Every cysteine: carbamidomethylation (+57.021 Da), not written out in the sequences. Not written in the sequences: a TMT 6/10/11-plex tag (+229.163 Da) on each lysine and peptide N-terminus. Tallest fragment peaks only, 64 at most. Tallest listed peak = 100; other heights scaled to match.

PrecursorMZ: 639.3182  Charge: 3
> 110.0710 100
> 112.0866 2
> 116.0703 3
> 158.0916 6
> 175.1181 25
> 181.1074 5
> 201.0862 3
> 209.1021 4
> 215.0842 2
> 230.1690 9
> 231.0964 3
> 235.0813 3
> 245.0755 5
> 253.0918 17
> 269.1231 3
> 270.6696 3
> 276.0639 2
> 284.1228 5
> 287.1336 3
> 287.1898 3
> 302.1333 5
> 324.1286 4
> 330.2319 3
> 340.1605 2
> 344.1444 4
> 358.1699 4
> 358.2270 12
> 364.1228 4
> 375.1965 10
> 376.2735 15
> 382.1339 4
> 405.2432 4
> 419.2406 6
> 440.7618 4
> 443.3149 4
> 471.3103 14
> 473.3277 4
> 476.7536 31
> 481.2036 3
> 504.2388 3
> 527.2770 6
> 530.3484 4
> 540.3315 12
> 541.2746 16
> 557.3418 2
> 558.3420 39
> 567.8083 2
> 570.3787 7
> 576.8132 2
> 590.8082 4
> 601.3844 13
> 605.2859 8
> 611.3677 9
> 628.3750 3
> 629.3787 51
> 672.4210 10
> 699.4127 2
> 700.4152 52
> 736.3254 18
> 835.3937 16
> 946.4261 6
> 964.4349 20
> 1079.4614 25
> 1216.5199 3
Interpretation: GALSAAHDEVMTEAER
Confidence in the match: 99%
Mass error: +1.0 ppm
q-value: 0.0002
Protein's organism: Chlamydomonas reinhardtii
Assigned peaks: Imm-H 110.0710, Imm-R-NH3 112.0866, y1-NH3 158.0916, y1 175.1181, int. AH-CO 181.1074, int. EA 201.0862, int. AH 209.1021, intact tag 230.1690, int. TE 231.0964, int. DE 245.0755, int. HD 253.0918, int. TEA-H2O 284.1228, y2-NH3 287.1336, b1 287.1898, int. TEA 302.1333, int. AHD 324.1286, a2 330.2319, int. DEV 344.1444, y3-NH3 358.1699, b2 358.2270, int. HDE-H2O 364.1228, y3 375.1965, int. HDE 382.1339, b7²⁺ 419.2406, a3 443.3149, b3 471.3103, b8²⁺ 476.7536, int. HDEV 481.2036, y4 504.2388, a4 530.3484, b4-H2O 540.3315, b9²⁺ 541.2746, b4 558.3420, b10²⁺ 590.8082, a5 601.3844, y5 605.2859, b5-H2O 611.3677, b5 629.3787, a6 672.4210, b6 700.4152, y6 736.3254, y7 835.3937, y8-H2O 946.4261, y8 964.4349, y9 1079.4614, y10 1216.5199

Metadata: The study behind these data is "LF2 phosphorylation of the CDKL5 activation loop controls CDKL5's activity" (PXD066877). Species sampled: Chlamydomonas reinhardtii. The sample: method: TMT 6-plex, Q Exactive Plus. The protein sample was treated with trypsin for digestion. Fragmentation used: HCD.